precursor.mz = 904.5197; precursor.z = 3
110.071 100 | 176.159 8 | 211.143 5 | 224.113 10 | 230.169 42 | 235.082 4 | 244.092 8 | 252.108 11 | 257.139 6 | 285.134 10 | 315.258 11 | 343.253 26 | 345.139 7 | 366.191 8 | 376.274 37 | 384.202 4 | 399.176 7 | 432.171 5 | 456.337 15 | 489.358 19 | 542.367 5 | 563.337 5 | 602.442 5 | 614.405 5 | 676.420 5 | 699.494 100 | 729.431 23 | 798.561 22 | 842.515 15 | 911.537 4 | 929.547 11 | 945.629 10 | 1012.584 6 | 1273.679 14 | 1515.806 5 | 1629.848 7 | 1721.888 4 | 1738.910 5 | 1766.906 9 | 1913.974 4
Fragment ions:
immonium H	110.071
y4	699.494
whole tag	230.169
y1	376.274
b1	343.253
b5	729.431
y5	798.561
y2	489.358
b6	842.515
b2	456.337
b10	1273.679
internal NH	252.108
a1	315.258
b7	929.547
internal HF	285.134
y6	945.629
internal NH-28	224.113
b14	1766.906
internal QD	244.092
internal NHF	399.176
internal TQD	345.139
b13	1629.848
internal HF-28	257.139
b8-18	1012.584
a14	1738.910
y3	602.442
b12	1515.806
internal PL	211.143
internal STQD	432.171
b4	614.405
b7-18	911.537
internal HFV	384.202
b15	1913.974
Sequence: (tmt)-LISADLSTQDLENHFVPLLK(tmt) [very high]
Modified residues: a TMT 6/10/11-plex tag on the N-terminus and a TMT 6/10/11-plex tag on K20; Elemental formula: C118[13C]8H205N27[15N]2O36; Share of listed intensity explained: 94%; Backbone bonds with an ion: 15 of 19; Taxon: Nematostella vectensis; Stretches of unproven order: S3-A4, T8-D10, L11-E12

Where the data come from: The sample analysed here came from Nematostella vectensis. The sample: material: decellularized mesoglea (extracellular matrix). Enzyme: trypsin. Tandem mass spectra were obtained on Q Exactive.